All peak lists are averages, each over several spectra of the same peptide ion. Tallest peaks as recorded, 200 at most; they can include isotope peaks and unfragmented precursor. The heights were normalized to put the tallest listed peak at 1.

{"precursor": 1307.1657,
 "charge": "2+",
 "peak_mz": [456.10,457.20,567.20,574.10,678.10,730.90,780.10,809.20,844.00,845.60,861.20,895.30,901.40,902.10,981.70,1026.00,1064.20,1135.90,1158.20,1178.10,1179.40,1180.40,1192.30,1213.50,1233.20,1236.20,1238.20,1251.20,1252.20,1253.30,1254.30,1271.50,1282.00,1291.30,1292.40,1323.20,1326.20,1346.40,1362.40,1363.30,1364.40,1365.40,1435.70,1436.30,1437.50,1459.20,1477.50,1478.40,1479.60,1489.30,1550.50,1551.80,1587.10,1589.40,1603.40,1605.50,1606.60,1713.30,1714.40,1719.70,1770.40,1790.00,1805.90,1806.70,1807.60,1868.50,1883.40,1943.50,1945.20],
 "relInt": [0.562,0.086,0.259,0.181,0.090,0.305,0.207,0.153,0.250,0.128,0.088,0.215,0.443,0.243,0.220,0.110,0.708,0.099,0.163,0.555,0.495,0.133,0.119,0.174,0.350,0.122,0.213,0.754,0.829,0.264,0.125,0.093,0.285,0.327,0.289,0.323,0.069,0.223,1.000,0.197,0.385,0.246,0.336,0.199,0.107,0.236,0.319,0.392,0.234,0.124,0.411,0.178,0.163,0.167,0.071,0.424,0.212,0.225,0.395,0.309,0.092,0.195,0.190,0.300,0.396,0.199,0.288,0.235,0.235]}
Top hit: VLC[Carbamidomethyl]ALNHSLQDALNYGLFQPPSR (confidence 0.99)
Modified residues: carbamidomethylation on C3
Explained intensity: 38%
Protein match: SH3 and multiple ankyrin repeat domains protein 3 (Shank3, Q9JLU4)
Residues whose order the peaks leave open: V1-S8, F18-Q19, P20-R23
Assigned peaks:
- y12, 1362.40
- b11, 1251.20
- y9, 1064.20
- y4, 456.10
- y10, 1178.10
- y8, 901.40
- y14, 1605.50
- b13, 1435.70
- y11, 1291.30
- y13, 1477.50
- y6, 730.90
- y11 iso1, 1292.40
- y7, 844.00
- b8, 895.30
- y14 iso1, 1606.60
- a7, 780.10
- y12 iso1, 1363.30
- y4 iso1, 457.20

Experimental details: The sample derives from Rattus norvegicus. MS2 fragmentation method: CID. Fragment m/z values are accurate only to about 0.5.